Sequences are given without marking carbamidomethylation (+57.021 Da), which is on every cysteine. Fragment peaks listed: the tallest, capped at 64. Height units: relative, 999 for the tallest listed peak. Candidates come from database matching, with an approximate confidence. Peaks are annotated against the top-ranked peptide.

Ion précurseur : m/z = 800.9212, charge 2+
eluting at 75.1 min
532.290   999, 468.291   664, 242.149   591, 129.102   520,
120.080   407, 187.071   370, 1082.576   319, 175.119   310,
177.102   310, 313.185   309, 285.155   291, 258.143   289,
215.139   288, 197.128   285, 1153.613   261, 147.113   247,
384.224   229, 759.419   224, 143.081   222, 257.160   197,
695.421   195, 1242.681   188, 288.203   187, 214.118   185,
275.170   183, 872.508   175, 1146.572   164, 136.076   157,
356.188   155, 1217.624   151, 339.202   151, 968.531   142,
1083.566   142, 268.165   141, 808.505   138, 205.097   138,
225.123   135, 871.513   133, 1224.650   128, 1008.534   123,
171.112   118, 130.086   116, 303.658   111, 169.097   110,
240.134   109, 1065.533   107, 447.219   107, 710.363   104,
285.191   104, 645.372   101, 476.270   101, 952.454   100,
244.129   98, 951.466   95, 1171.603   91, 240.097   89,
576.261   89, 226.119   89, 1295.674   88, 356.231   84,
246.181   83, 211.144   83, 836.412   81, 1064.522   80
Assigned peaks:
143.081: b2
175.119: y1
214.118: int AAA
242.149: b3
285.191: a4
313.185: b4
356.231: a5
384.224: b5
468.291: y4-64
532.290: y4
645.372: y5
695.421: y6-64
759.419: y6
808.505: y7-64
872.508: y7
968.531: y8-64
1082.576: y9-64
1146.572: y9
1153.613: y10-64
1217.624: y10
1224.650: y11-64
Ranked matches:
1. AAVAAANCINIPLM(ox)R | 99%
Modified residues: oxidation on M14; Elemental formula: C67H117N21O20S2; Calculated monoisotopic mass: 1599.8225 Da; Mass error: +3.3 ppm; Measured neutral mass: 1599.828 Da; Order not fixed by the main ion series: N7-C8, P12-M14

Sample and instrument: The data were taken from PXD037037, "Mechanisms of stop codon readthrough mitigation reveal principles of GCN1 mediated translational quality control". Species in the dataset: Caenorhabditis elegans and Homo sapiens. The digesting enzyme was trypsin. Which instrument and fragmentation? Q Exactive HF and HCD.